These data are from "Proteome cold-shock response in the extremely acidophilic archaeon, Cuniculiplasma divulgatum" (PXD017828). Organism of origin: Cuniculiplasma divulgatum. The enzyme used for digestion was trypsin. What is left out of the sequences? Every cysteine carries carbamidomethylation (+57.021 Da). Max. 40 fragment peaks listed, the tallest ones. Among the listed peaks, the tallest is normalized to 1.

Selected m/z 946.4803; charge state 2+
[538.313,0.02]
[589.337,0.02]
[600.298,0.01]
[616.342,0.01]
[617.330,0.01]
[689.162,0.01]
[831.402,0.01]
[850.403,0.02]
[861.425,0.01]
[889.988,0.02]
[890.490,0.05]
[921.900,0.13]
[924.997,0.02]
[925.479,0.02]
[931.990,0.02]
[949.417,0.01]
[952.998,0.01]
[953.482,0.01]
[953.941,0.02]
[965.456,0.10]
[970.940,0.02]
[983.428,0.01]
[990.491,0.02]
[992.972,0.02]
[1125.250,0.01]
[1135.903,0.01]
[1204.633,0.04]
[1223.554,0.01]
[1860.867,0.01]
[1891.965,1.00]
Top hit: LTSGESITLMGWAQEIR (60%)
Neutral mass: 1890.946 Da
Peak labels:
616.342,y5
990.491,y8
1204.633,y10
1891.965,precursor